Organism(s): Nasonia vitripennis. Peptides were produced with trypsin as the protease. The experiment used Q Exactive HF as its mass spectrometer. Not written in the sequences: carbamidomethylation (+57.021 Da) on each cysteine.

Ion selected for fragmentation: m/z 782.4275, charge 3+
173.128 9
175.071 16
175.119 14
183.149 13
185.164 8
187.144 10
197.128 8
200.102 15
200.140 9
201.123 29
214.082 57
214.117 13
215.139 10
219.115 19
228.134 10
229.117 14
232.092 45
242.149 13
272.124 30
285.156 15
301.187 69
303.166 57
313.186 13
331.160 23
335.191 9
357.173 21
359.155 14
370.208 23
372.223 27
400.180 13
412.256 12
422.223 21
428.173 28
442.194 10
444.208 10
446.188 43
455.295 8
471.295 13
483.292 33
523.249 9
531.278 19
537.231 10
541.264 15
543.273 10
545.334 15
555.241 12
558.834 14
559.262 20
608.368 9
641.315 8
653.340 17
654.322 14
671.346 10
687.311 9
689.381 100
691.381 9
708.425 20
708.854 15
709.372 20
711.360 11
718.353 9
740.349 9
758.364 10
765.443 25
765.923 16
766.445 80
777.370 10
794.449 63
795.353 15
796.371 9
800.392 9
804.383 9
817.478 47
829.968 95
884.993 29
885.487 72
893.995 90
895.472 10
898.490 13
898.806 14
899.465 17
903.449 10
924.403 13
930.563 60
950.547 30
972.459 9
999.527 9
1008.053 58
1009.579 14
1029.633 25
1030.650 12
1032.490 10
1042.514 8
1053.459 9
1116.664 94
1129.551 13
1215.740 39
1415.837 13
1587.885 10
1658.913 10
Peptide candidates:
  SSGVDIQAGDSLVSVIKPAVSSTK | confident
Elemental formula: C100H173N27O37; Monoisotopic mass: 2344.2486 Da; Error: +5.2 ppm; Share of listed intensity explained: 61%; Bond coverage: 16 of 23; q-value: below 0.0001; From protein: Trifunctional purine biosynthetic protein adenosine-3 (A0A7M7G3M4); Position in protein: 444-467; Protein's organism: Nasonia vitripennis
Fragment annotation:
int SL-CO: 173.13
b(2): 175.07
int QA: 200.10
int SL: 201.12
b(3)-H2O: 214.08
int DI: 229.12
b(3): 232.09
int IQ: 242.15
int GVD: 272.12
a(4): 303.17
int IQA: 313.19
b(4): 331.16
y(3): 335.19
int SGVD: 359.16
int IQAG: 370.21
y(4): 422.22
b(5)-H2O: 428.17
b(5): 446.19
b(6)-H2O: 541.26
int PAVSST: 543.27
y(11)^2+: 558.83
y(12)^2+: 608.37
y(7): 689.38
y(14)^2+: 708.43
b(8)-H2O: 740.35
b(8): 758.36
y(16)^2+: 794.45
y(8): 817.48
y(17)^2+: 829.97
y(18)-H2O^2+: 884.99
y(18)-NH3^2+: 885.49
y(18)^2+: 894.00
y(9): 930.56
y(19)^2+: 950.55
y(20)-NH3^2+: 999.53
y(20)^2+: 1008.05
y(10): 1029.63
y(11): 1116.66
y(12): 1215.74
y(14): 1415.84
y(16): 1587.89
y(17): 1658.91